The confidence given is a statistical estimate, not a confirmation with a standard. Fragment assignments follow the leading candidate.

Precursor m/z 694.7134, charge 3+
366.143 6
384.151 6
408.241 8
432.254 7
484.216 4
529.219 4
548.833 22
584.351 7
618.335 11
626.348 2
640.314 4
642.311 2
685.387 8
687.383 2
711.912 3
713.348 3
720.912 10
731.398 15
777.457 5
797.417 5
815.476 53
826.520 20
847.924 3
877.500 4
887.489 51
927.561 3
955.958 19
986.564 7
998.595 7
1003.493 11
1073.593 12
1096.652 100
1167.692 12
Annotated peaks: [(815.476, "y7"), (408.241, "y7^2+"), (1096.652, "y10"), (548.833, "y10^2+"), (1167.692, "y11"), (584.351, "y11^2+"), (685.387, "y13^2+"), (720.912, "y14^2+"), (777.457, "y15^2+"), (877.500, "y17^2+"), (529.219, "b6"), (642.311, "b7"), (713.348, "b8"), (626.348, "y12-NH3^2+"), (711.912, "y14-H2O^2+")]
Putative peptide: AGEAEALATTAPLAPVTSQRK (prob. 0.90)
Chemical formula: C89H152N26O31
Monoisotopic mass: 2081.1117 Da
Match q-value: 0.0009
Protein: Probable peroxygenase 3 (PXG3, O22788)
Protein positions: 2-22
Organism: Arabidopsis thaliana

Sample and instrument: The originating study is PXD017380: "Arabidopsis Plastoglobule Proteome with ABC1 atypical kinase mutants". The sample comes from Arabidopsis thaliana. Recorded for this sample: strain: Col-0; time: 2.5 weeks growth; medium: soil, 16 hour photoperiod. The protein sample was treated with trypsin for digestion. Spectra were acquired on Q Exactive.